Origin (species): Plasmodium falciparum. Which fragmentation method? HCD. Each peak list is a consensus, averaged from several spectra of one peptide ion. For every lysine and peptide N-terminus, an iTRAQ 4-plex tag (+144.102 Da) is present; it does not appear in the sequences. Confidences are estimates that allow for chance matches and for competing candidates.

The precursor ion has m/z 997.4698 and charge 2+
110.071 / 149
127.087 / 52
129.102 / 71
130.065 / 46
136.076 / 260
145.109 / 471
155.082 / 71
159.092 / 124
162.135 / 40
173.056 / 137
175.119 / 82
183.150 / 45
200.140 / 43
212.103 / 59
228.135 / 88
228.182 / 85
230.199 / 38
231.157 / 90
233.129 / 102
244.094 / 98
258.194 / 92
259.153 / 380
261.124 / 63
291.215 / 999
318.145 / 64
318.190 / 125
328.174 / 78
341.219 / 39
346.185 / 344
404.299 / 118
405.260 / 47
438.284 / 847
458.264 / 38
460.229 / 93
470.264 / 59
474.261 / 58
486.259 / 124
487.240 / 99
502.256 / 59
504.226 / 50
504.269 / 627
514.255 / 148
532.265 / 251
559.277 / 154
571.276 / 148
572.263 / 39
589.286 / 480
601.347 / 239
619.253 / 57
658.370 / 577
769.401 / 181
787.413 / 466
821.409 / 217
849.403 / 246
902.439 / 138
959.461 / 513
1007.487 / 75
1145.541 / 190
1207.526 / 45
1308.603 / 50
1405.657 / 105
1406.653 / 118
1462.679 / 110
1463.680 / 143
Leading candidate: NSWGPYWGDEGYFK (0.99)
Calculated mass: 1992.9250 Da; Intensity explained: 83%; Backbone bonds with an ion: 13 of 13; Protein: Serine-repeat antigen protein 5 (SERA5, Q9TY95); Protein positions: 787-800; Protein's organism: Plasmodium falciparum
Identified fragments:
- internal GP-CO, 127.087
- imm(Y), 136.076
- tag ion, 145.109
- internal GP, 155.082
- imm(W), 159.092
- internal GD, 173.056
- a1, 231.157
- internal PY-CO, 233.129
- b1, 259.153
- internal PY, 261.124
- y1, 291.215
- internal GPY, 318.145
- a2, 318.190
- b2-H2O, 328.174
- b2, 346.185
- y2, 438.284
- internal WGPY, 504.226
- a3, 504.269
- b3-H2O, 514.255
- b3, 532.265
- b4-H2O, 571.276
- b4-NH3, 572.263
- b4, 589.286
- y3, 601.347
- internal PYWGD, 619.253
- y4, 658.370
- y5-H2O, 769.401
- y5, 787.413
- a6, 821.409
- b6, 849.403
- y6, 902.439
- y7, 959.461
- y8, 1145.541
- b9, 1207.526
- y9, 1308.603
- y10, 1405.657
- y10 13C, 1406.653
- y11, 1462.679
- y11 13C, 1463.680